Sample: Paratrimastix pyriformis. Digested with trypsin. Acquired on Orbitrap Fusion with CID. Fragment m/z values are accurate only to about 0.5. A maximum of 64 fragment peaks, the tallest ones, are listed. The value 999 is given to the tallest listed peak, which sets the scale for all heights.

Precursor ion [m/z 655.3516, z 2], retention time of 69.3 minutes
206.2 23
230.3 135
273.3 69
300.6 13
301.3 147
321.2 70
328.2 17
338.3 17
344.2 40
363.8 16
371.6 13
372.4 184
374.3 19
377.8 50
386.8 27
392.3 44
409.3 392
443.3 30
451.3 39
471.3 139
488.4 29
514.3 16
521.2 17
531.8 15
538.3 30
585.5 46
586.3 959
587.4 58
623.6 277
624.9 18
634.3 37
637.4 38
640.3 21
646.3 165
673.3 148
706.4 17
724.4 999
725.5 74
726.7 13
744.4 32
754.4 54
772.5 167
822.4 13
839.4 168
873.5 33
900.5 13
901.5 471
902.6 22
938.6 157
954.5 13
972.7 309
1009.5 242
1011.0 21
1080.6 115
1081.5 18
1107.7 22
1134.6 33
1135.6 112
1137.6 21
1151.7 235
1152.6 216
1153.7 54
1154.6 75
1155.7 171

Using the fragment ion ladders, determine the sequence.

Precursor record: m/z 655.3516 | charge 2+ | neutral mass 1308.689 Da.

In the y series, reading runs from the C-terminus and begins at water plus a proton (19.018):
y2 338.3: +319.3 = possibly R + Y (order not shown)
y3 409.3: +71.0 = A
y4 538.3: +129.0 = E
y5 637.4: +99.1 = V
y6 724.4: +87.0 = S
y7 839.4: +115.0 = D
y8 938.6: +99.2 = V
y9 1009.5: +70.9 = A
Difference between MH+ and the last y ion: 300.2 = A with the terminal +229.16

Take a proton (1.007) as the start and read the b series from the N-terminus:
b1 301.3: +300.3 = A with the terminal +229.16
b2 372.4: +71.1 = A
b3 471.3: +98.9 = V
b4 586.3: +115.0 = D
b5 673.3: +87.0 = S
b6 772.5: +99.2 = V
b7 901.5: +129.0 = E
b8 972.7: +71.2 = A
b9 1135.6: +162.9 = Y
Delta (MH+ - H2O - last b): 156.1 = R

Record: peptide [+229.1629]-AAVDSVEAYR, matched; mass 1308.688 Da, calculated.

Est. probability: 99%
Assigned peaks:
* 338.3 = y2+
* 409.3 = y3+
* 538.3 = y4+
* 637.4 = y5+
* 724.4 = y6+
* 839.4 = y7+
* 938.6 = y8+
* 1009.5 = y9+
* 301.3 = b1+
* 372.4 = b2+
* 471.3 = b3+
* 586.3 = b4+
* 673.3 = b5+
* 772.5 = b6+
* 901.5 = b7+
* 972.7 = b8+
* 1135.6 = b9+
* 321.2 = y2-NH3+
* 392.3 = y3-NH3+
* 706.4 = y6-H2O+
* 754.4 = b6-H2O+
* 273.3 = a1+
* 344.2 = a2+
* 443.3 = a3+
* 873.5 = a7+
* 1107.7 = a9+
* 646.3 = precursor-H2O++
* 587.4 = b4+ isotope
* 725.5 = y6+ isotope
* 902.6 = b7+ isotope